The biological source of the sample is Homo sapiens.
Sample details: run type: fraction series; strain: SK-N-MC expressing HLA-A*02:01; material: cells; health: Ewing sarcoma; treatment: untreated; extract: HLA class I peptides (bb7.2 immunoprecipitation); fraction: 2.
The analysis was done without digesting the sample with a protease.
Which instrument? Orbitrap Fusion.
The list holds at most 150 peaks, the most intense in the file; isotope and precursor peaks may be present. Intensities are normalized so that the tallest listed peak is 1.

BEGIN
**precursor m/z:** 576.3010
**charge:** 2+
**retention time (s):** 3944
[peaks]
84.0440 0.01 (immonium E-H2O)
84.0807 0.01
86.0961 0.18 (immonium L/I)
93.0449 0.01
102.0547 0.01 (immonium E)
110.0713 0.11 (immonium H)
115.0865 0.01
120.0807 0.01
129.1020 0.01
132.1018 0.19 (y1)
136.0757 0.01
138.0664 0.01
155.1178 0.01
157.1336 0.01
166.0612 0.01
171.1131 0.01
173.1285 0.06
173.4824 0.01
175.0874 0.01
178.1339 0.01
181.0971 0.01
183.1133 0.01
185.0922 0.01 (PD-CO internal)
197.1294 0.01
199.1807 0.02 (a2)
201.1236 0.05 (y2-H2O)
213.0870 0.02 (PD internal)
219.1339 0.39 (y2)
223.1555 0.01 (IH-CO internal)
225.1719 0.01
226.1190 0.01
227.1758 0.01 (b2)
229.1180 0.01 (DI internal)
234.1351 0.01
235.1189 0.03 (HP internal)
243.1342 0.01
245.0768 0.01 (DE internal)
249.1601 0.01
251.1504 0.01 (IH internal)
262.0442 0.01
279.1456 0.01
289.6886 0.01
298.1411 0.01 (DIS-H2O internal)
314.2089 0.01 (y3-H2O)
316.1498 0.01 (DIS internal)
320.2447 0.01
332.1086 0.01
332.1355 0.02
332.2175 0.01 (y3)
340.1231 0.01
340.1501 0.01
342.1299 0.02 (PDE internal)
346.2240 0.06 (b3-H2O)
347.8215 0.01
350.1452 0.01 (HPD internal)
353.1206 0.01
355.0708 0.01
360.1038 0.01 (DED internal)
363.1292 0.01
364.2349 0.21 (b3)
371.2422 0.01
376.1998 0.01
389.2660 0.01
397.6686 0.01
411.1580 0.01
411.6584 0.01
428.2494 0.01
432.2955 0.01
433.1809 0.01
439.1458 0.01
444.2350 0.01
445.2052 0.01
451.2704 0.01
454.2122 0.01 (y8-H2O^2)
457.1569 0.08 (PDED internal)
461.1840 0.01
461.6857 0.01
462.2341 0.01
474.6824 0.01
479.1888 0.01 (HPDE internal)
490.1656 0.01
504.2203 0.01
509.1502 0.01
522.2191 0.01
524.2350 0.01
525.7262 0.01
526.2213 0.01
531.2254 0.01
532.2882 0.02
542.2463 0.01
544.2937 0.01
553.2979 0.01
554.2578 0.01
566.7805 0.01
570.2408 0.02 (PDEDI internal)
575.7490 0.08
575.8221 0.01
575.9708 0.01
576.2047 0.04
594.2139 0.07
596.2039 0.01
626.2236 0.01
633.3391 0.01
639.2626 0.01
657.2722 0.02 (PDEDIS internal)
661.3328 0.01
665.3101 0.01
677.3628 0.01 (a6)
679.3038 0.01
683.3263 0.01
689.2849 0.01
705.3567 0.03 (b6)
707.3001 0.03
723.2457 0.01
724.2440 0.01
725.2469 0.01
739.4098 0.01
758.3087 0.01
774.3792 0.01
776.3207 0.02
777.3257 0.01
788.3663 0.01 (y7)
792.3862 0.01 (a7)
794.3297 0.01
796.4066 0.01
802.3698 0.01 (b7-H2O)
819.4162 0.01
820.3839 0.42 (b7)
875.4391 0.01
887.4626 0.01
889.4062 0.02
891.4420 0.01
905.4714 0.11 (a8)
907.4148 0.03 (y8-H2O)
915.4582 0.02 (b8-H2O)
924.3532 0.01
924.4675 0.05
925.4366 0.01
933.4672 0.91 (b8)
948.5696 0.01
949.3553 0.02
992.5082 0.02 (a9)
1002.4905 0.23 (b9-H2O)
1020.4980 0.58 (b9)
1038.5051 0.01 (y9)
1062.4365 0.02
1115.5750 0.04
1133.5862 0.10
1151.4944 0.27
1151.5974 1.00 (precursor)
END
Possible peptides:
#1 LIHPDEDISL (secure)
Explained intensity: 78%
Backbone bonds with an ion: 7 of 9
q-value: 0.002
Protein match: BUB3-interacting and GLEBS motif-containing protein ZNF207 (ZNF207, O43670)
Order taken from the database: P4-E6